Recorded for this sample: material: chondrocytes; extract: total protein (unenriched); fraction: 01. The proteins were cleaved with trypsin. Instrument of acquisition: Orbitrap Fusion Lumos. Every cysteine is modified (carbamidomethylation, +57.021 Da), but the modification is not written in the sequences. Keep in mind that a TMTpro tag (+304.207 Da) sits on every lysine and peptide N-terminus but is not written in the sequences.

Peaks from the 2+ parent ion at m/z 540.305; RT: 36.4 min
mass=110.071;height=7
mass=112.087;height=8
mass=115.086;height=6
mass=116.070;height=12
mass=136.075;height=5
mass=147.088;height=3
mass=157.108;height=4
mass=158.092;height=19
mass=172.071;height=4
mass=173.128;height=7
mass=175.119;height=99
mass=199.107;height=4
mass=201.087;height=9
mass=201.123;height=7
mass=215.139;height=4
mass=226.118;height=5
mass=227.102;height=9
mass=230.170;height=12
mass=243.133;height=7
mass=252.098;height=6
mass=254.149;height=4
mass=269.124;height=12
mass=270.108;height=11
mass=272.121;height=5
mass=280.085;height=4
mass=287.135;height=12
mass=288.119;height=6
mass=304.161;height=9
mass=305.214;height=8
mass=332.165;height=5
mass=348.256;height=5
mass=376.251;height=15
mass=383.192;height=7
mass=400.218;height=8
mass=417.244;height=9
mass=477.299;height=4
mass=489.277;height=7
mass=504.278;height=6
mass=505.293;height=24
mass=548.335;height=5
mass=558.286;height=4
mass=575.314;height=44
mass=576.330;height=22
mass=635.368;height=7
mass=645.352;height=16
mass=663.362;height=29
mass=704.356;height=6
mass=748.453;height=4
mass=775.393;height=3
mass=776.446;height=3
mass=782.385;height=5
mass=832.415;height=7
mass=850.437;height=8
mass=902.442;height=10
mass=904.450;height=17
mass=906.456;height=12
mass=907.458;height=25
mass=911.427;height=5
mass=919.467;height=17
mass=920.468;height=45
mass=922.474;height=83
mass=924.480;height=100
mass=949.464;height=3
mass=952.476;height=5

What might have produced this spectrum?
- AEASLER (99%)

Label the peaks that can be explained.
112.087 immonium R-NH3, 157.108 y1-H2O, 158.092 y1-NH3, 175.119 y1, 270.108 internal EAS-H2O, 287.135 y2-NH3, 288.119 internal EAS, 304.161 y2, 305.214 whole tag, 348.256 a1, 376.251 b1, 400.218 y3-NH3, 417.244 y3, 477.299 a2, 504.278 y4, 505.293 b2, 548.335 a3, 558.286 y5-NH3, 575.314 y5, 576.330 b3, 635.368 a4, 645.352 b4-H2O, 663.362 b4, 704.356 y6, 748.453 a5, 776.446 b5